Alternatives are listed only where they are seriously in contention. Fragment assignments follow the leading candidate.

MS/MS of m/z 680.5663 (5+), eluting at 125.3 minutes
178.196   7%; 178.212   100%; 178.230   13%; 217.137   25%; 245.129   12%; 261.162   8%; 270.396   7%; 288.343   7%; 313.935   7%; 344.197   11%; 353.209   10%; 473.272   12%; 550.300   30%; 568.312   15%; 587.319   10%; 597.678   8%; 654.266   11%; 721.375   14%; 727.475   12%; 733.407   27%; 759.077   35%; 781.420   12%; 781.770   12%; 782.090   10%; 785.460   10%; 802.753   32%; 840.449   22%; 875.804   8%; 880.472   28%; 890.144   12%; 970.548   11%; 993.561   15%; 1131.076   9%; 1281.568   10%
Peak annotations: 473.272 = y(4)+, 587.319 = y(5)+ +N, 785.460 = y(7)+ +VV, 781.420 = y(14)++, 721.375 = y(19)+++, 759.077 = y(20)+++ +I, 802.753 = y(21)+++ +M, 840.449 = y(22)+++ +L, 733.407 = b(6)+, 880.472 = b(7)+ +F, 993.561 = b(8)+ +L, 550.300 = y(10)-H2O++, 245.129 = internal PF, 261.162 = internal FL, 344.197 = internal PFV
Proposed peptides:
- FNKPFVFLMIEQNTKSPLFM(+15.99)GKVVNPTQK: 0.80
- FNKPFVFLM(+15.99)IEQNTKSPLFMGKVVNPTQK: 0.05
Measured neutral mass: 3397.795 Da

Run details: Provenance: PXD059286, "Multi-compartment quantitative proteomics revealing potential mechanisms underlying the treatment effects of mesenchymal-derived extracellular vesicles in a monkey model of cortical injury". The biological source of the sample is Macaca mulatta. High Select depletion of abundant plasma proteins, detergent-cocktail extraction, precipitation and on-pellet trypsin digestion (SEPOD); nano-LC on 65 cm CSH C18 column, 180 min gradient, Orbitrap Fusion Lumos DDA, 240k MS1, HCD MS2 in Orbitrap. Sample details: material: depleted plasma; health: cortical injury of primary motor cortex; time: 14 days after injury (before second infusion). Proteins were digested with trypsin. Which instrument and fragmentation? Orbitrap Fusion Lumos and HCD.